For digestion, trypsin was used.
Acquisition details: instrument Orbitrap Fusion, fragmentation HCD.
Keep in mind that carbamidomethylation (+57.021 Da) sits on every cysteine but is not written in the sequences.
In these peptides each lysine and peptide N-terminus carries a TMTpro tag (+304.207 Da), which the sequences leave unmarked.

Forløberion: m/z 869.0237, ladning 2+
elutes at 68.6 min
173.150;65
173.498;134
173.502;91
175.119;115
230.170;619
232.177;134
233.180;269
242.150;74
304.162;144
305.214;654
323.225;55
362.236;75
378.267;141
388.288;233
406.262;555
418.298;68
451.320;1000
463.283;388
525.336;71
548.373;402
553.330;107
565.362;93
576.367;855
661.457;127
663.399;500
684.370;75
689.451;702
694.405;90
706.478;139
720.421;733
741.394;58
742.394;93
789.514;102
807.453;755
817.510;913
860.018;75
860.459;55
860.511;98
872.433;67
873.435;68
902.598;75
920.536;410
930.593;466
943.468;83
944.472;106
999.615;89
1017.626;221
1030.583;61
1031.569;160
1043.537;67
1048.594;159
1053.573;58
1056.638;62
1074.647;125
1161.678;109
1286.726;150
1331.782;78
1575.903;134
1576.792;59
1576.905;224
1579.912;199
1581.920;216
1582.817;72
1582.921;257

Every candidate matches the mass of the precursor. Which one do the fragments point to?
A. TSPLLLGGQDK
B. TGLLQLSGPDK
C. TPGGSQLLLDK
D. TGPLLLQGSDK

B fits best.

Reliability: 0.99
Peaks accounted for:
451.320,y1
817.510,b5
576.367,b3
807.453,y5
720.421,y4
689.451,b4
305.214,cleaved tag
406.262,b1
663.399,y3
930.593,b6
920.536,y6
548.373,a3
463.283,b2
1017.626,b7
1031.569,y7-NH3
1048.594,y7
1286.726,b10
378.267,a1
661.457,a4
1074.647,b8
1161.678,y8
789.514,a5
860.511,parent-NH3++
999.615,b7-H2O
1331.782,y10
860.018,parent-H2O++
902.598,a6
242.150,LQ internal
1056.638,b8-H2O
1030.583,y7-H2O